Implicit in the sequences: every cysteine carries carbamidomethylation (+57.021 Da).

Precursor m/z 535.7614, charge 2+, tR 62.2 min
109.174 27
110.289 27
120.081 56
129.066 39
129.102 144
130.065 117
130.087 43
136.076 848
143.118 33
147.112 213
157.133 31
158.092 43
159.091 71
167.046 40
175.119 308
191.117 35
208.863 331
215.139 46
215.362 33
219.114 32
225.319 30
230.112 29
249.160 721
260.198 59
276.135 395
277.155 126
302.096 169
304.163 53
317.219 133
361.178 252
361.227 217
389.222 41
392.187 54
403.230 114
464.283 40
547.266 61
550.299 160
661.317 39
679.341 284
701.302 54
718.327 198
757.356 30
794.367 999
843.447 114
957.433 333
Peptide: LYDEFVER - high
Modified residues: none; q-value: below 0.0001; Species: Liquorilactobacillus hordei; Order taken from the database: none
Annotation: y6 794.37 | Imm-Y 136.08 | a2 249.16 | y7 957.43 | y1 175.12 | y5 679.34 | y4 550.30 | b2 277.16 | y3 403.23 | Imm-F 120.08 | b3 392.19 | y2 304.16 | y1-NH3 158.09

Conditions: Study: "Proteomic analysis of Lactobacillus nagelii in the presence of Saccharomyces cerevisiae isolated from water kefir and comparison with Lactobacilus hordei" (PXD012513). Digestion protease: trypsin. Mass spectrometer Q Exactive HF, fragmentation HCD.